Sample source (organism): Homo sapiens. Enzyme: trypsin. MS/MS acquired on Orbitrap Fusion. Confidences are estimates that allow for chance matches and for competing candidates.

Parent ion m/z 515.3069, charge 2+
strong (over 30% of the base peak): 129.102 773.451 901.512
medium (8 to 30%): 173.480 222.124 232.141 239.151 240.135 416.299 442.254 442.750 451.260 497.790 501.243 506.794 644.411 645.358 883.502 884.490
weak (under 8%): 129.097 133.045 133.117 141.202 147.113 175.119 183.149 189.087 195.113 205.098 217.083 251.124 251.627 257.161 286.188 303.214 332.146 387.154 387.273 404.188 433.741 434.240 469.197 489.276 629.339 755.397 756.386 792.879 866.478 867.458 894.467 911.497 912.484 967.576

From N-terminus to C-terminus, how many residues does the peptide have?
A total of 8 residues.

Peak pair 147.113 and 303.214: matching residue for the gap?
Taking the difference yields 156.101, in agreement with arginine (R), residue mass 156.101.

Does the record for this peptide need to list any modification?
Negative.

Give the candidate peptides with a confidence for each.
  KQEEVLRK (high)

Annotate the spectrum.
y1-H2O: 129.102
y1: 147.113
b2-H2O: 239.151
b2-NH3: 240.135
b2: 257.161
y2-NH3: 286.188
y2: 303.214
int. QEE: 387.154
y3: 416.299
b7-NH3^2+: 433.741
b7^2+: 442.254
y7-NH3^2+: 442.750
y7^2+: 451.260
p-NH3^2+: 506.794
y5: 644.411
y6: 773.451
b7-NH3: 866.478
b7: 883.502
y7-NH3: 884.490
y7: 901.512
Further peaks fit a co-eluting peptide: SEEKTPIKKPGDGR, charge 3, m/z 514.61; its peaks: y1 175.119, b2 217.083, y2 232.141, y4 404.188, y5 501.243, y6 629.339, y9 967.576